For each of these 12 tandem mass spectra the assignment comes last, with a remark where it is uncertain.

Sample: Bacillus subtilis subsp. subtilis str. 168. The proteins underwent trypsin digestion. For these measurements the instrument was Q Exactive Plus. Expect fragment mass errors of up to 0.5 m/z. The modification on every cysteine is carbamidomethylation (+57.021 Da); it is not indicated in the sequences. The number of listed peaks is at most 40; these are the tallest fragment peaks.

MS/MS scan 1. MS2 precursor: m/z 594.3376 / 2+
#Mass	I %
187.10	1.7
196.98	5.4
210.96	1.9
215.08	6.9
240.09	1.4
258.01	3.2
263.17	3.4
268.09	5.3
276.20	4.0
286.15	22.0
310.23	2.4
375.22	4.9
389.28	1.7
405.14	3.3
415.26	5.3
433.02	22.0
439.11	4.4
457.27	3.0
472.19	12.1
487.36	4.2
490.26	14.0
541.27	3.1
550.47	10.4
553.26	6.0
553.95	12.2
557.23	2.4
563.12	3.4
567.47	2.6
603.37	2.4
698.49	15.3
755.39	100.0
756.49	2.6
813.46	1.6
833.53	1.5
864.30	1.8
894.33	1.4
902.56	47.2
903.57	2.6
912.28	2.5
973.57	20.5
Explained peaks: 276.20 (y2), 375.22 (y3), 698.49 (y6), 755.39 (y7), 902.56 (y8), 973.57 (y9), 487.36 (y9++), 215.08 (b2), 286.15 (b3), 433.02 (b4), 490.26 (b5), 603.37 (b6), 813.46 (b8), 567.47 (y5-H2O), 196.98 (b2-H2O), 268.09 (b3-H2O), 415.26 (b4-H2O), 472.19 (b5-H2O), 187.10 (a2), 405.14 (a4), 756.49 (y7 iso1), 903.57 (y8 iso1)
What it could be:
1. [+42.0106]-TAAFGIPLVEK - 0.80

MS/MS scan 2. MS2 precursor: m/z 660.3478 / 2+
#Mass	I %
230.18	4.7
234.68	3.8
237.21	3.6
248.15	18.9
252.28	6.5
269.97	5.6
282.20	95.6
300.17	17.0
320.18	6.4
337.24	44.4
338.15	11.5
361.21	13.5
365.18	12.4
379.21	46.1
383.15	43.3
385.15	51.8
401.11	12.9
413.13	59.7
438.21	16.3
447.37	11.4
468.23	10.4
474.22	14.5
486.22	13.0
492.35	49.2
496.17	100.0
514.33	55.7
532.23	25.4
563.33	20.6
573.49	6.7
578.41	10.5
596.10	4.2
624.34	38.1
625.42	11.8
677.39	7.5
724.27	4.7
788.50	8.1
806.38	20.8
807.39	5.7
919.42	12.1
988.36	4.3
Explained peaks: 447.37 (y4), 578.41 (y5), 677.39 (y6), 806.38 (y7), 919.42 (y8), 596.10 (y11++), 401.11 (b4), 514.33 (b5), 988.36 (b9), 788.50 (y7-H2O), 269.97 (b3-H2O), 383.15 (b4-H2O), 496.17 (b5-H2O), 724.27 (b7-H2O), 486.22 (a5), 807.39 (y7 iso1)
What it could be:
1. EGTLIEVMN[+0.9840]GKK - 0.95
Theoretical neutral mass: 1318.6803 Da
Precursor error: +0.6 ppm
Matched intensity: 35%
Cleavages seen: 7 of 11
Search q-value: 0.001
Protein's organism: Bacillus subtilis

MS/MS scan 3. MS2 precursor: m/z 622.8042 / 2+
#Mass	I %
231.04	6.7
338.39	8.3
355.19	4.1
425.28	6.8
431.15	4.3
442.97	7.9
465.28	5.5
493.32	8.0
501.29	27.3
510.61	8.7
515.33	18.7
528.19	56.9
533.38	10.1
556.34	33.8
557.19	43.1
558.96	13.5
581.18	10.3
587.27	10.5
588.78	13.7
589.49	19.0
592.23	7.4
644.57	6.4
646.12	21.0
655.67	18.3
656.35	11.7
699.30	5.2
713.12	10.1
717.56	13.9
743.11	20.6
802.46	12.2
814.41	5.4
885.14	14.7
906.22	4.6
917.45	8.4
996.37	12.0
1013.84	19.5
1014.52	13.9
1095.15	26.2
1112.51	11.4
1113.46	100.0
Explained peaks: 231.04 (y2), 431.15 (y4), 589.49 (y6), 646.12 (y7), 717.56 (y8), 917.45 (y10), 528.19 (b5), 656.35 (b7), 713.12 (b8), 814.41 (b9), 885.14 (b10), 1014.52 (b11), 1113.46 (b12), 699.30 (y8-H2O), 581.18 (b6-H2O), 996.37 (b11-H2O)
What it could be:
1. [+27.9949]-EAVEAAGGTAEVI - 0.80

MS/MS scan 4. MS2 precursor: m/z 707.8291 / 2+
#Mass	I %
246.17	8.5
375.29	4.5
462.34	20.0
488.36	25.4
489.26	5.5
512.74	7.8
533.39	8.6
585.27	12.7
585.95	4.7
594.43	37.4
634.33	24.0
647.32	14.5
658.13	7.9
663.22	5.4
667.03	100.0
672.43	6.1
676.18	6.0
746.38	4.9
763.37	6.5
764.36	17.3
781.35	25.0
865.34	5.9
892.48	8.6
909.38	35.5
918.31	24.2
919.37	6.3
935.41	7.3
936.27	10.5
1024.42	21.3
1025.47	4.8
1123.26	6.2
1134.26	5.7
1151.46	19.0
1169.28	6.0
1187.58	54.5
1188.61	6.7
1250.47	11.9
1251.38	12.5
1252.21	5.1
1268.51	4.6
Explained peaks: 246.17 (y2), 375.29 (y3), 462.34 (y4), 533.39 (y5), 909.38 (y8), 1024.42 (y9), 512.74 (y9++), 1187.58 (y10), 594.43 (y10++), 1268.51 (b11), 892.48 (y8-NH3), 585.27 (y10-H2O++), 488.36 (b4-H2O), 865.34 (b7-NH3), 935.41 (b8-H2O), 1151.46 (b10-H2O), 1250.47 (b11-H2O), 634.33 (b5 or y6), 764.36 (y7-NH3 or b6-NH3), 781.35 (y7 or b6), 1025.47 (y9 iso1), 1188.61 (y10 iso1)
What it could be:
1. QVYDQM[+15.9949]TASEVK - 0.99
Theoretical neutral mass: 1413.6446 Da
Precursor error: -0.7 ppm
Matched intensity: 61%
Cleavages seen: 8 of 11
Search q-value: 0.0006
Protein's organism: Bacillus subtilis
Cleavage: one end was not made by the enzyme

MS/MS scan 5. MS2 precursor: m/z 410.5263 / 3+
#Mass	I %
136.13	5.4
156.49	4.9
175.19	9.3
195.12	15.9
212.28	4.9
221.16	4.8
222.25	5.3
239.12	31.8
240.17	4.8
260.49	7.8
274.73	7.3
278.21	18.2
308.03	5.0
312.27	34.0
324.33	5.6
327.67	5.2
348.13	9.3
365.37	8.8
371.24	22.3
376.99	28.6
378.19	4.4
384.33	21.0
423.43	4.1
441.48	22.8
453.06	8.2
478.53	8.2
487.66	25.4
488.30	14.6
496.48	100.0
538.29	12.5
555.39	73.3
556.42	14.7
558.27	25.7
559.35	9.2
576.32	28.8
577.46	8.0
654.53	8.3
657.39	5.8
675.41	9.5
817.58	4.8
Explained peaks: 175.19 (y1), 312.27 (y2), 555.39 (y4), 278.21 (y4++), 654.53 (y5), 327.67 (y5++), 817.58 (y6), 453.06 (y7++), 496.48 (y8++), 376.99 (y9+++), 239.12 (b2), 576.32 (b5), 675.41 (b6), 423.43 (y3-H2O), 538.29 (y4-NH3), 558.27 (b5-H2O), 657.39 (b6-H2O), 136.13 (Y immonium), 556.42 (y4 iso1), 559.35 (b5-H2O iso1), 577.46 (b5 iso1)
What it could be:
1. THSSYVNEHR - 0.99
Theoretical neutral mass: 1228.5585 Da
Precursor error: -1.2 ppm
Matched intensity: 69%
Cleavages seen: 8 of 9
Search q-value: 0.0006
Protein's organism: Bacillus subtilis
Cleavage: one end was not made by the enzyme

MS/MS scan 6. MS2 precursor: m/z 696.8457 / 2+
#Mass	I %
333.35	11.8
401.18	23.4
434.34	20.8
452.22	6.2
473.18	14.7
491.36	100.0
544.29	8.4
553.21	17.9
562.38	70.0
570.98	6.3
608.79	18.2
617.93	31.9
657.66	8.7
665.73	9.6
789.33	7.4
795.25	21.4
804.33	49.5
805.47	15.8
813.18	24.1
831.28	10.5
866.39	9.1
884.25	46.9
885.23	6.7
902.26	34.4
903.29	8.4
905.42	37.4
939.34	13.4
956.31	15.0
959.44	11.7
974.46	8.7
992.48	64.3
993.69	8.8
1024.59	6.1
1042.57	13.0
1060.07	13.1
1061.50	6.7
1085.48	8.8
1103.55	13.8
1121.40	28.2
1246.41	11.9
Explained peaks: 333.35 (y3), 434.34 (y4), 491.36 (y5), 562.38 (y6), 804.33 (y8), 905.42 (y9), 992.48 (y10), 1121.40 (y11), 617.93 (y12++), 401.18 (b4), 831.28 (b8), 902.26 (b9), 959.44 (b10), 1246.41 (b13), 473.18 (y5-H2O), 544.29 (y6-H2O), 974.46 (y10-H2O), 1103.55 (y11-H2O), 608.79 (y12-H2O++), 1042.57 (b11-H2O), 805.47 (y8 iso1), 903.29 (b9 iso1)
What it could be:
1. ASIQ[+0.9840]STEIAGTGEK - 0.98
Theoretical neutral mass: 1391.6780 Da
Precursor error: -0.8 ppm
Matched intensity: 72%
Cleavages seen: 10 of 13
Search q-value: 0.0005
Protein's organism: Bacillus subtilis

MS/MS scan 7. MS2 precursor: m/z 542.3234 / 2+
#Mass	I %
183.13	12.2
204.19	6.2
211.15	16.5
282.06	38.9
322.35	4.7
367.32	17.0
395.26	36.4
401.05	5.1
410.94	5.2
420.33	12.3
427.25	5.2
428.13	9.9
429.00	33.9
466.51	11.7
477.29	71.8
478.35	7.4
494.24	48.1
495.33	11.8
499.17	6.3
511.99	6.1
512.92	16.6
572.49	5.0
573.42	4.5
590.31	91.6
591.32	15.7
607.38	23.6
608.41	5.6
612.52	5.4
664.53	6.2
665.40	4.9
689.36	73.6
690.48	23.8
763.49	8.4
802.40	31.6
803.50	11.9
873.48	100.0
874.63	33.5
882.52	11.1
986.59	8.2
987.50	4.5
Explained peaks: 204.19 (y2), 420.33 (y4), 477.29 (y5), 590.31 (y6), 689.36 (y7), 802.40 (y8), 873.48 (y9), 986.59 (y10), 211.15 (b2), 282.06 (b3), 395.26 (b4), 607.38 (b6), 664.53 (b7), 183.13 (a2), 367.32 (a4), 494.24 (b5 or y10++), 478.35 (y5 iso1), 591.32 (y6 iso1), 608.41 (b6 iso1), 690.48 (y7 iso1), 803.50 (y8 iso1), 874.63 (y9 iso1), 987.50 (y10 iso1)
What it could be:
1. PLALVIGSEGK - 0.99
Theoretical neutral mass: 1082.6336 Da
Precursor error: -1.2 ppm
Matched intensity: 82%
Cleavages seen: 8 of 10
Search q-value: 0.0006
Protein's organism: Bacillus subtilis
Cleavage: one end was not made by the enzyme

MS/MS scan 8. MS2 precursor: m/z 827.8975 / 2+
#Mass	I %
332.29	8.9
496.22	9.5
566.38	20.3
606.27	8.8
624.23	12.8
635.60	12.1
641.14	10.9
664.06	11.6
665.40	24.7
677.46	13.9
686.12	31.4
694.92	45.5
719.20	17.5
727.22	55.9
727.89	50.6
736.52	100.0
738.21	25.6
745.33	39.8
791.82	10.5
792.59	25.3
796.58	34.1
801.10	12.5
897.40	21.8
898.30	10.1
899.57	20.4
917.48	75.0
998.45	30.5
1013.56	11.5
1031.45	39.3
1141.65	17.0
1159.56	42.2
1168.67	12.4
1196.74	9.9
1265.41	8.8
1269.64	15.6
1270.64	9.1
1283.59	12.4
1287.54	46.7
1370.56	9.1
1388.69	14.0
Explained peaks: 496.22 (y4), 738.21 (y6), 1265.41 (y10), 641.14 (b5), 917.48 (b7), 1031.45 (b8), 1159.56 (b9), 1287.54 (b10), 1388.69 (b11), 694.92 (b11++), 745.33 (b12++), 606.27 (y5-H2O), 1269.64 (b10-H2O), 1370.56 (b11-H2O), 624.23 (y5 or b5-NH3), 1270.64 (b10-H2O iso1)
What it could be:
1. EIFNHYLNQQTTF - 0.99
Theoretical neutral mass: 1653.7787 Da
Precursor error: +1.0 ppm
Matched intensity: 42%
Cleavages seen: 8 of 12
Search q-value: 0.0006
Protein's organism: Bacillus subtilis
Cleavage: one end was not made by the enzyme

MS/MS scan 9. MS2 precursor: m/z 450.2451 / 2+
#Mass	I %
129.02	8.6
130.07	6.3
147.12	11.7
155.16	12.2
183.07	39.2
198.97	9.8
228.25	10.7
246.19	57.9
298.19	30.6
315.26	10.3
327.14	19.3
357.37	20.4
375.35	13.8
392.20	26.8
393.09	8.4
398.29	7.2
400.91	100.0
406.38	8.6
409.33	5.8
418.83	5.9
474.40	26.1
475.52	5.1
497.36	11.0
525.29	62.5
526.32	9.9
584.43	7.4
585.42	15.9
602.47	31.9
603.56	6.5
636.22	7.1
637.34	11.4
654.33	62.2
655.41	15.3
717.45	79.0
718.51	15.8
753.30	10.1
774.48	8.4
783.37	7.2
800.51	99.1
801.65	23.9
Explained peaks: 147.12 (y1), 246.19 (y2), 375.35 (y3), 474.40 (y4), 602.47 (y5), 717.45 (y6), 774.48 (y7), 183.07 (b2), 298.19 (b3), 525.29 (b5), 654.33 (b6), 753.30 (b7), 228.25 (y2-H2O), 584.43 (y5-H2O), 585.42 (y5-NH3), 409.33 (b4-NH3), 636.22 (b6-H2O), 637.34 (b6-NH3), 155.16 (a2), 398.29 (a4), 475.52 (y4 iso1), 526.32 (b5 iso1), 603.56 (y5 iso1), 655.41 (b6 iso1), 718.51 (y6 iso1)
What it could be:
1. [+26.0157]-VGDQVEVK - 0.70

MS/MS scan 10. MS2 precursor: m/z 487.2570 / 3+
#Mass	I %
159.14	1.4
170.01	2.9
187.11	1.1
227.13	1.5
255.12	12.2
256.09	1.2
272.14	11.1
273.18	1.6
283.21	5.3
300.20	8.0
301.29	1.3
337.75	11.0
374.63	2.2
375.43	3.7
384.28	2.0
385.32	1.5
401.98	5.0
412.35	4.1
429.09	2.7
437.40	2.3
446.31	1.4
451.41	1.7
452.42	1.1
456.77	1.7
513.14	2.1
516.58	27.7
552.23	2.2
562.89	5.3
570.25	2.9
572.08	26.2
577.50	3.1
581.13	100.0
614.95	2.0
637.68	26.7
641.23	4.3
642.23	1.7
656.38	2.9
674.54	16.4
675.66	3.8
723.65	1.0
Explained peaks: 375.43 (y3), 577.50 (y5), 674.54 (y6), 337.75 (y6++), 401.98 (y7++), 437.40 (y8++), 516.58 (y10++), 581.13 (y11++), 637.68 (y12++), 300.20 (b2), 572.08 (y11-H2O++), 412.35 (b3-NH3), 675.66 (y6 iso1)
What it could be:
1. WLQ[+0.9840]TGAKPSDTVR - 0.99
Theoretical neutral mass: 1458.7467 Da
Precursor error: +1.7 ppm
Matched intensity: 75%
Cleavages seen: 8 of 12
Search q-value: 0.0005
Protein's organism: Bacillus subtilis

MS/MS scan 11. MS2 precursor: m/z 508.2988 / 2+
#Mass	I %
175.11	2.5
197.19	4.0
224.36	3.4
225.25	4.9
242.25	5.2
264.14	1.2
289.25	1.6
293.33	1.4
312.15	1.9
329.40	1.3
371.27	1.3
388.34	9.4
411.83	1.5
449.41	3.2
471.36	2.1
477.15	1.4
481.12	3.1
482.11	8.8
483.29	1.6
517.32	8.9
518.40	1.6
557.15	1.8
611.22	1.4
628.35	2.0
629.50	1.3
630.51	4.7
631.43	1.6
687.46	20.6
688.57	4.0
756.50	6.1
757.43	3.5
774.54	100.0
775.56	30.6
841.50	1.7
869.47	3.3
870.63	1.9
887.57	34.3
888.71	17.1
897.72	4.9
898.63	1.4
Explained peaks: 175.11 (y1), 289.25 (y2), 388.34 (y3), 517.32 (y4), 630.51 (y5), 687.46 (y6), 774.54 (y7), 887.57 (y8), 242.25 (b2), 841.50 (b8), 756.50 (y7-H2O), 869.47 (y8-H2O), 224.36 (b2-H2O), 225.25 (b2-NH3), 471.36 (a5), 518.40 (y4 iso1), 631.43 (y5 iso1), 688.57 (y6 iso1), 775.56 (y7 iso1), 888.71 (y8 iso1)
What it could be:
1. KLSGIEVNR - 0.99
Theoretical neutral mass: 1014.5822 Da
Precursor error: +0.8 ppm
Matched intensity: 84%
Cleavages seen: 8 of 8
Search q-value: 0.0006
Protein's organism: Bacillus subtilis
Cleavage: one end was not made by the enzyme

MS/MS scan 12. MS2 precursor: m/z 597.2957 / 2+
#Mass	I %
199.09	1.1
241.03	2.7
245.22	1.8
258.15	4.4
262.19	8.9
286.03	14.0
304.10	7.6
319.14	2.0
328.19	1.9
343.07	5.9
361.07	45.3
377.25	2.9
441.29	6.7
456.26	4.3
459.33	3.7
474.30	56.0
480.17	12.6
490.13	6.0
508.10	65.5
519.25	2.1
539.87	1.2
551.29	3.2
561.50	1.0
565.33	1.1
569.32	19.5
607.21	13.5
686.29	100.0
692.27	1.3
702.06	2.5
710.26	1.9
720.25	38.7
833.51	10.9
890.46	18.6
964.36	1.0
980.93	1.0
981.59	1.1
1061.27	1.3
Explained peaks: 262.19 (y2), 377.25 (y3), 474.30 (y4), 686.29 (y6), 833.51 (y7), 890.46 (y8), 519.25 (y9++), 304.10 (b2), 361.07 (b3), 508.10 (b4), 607.21 (b5), 720.25 (b6), 456.26 (y4-H2O), 569.32 (y5-H2O), 286.03 (b2-H2O), 343.07 (b3-H2O), 490.13 (b4-H2O), 480.17 (a4)
What it could be:
1. [+42.0106]-NFGFVIPDDK - 0.90
Theoretical neutral mass: 1192.5764 Da
Precursor error: +0.3 ppm
Matched intensity: 91%
Cleavages seen: 8 of 9
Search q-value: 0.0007
Protein's organism: Bacillus subtilis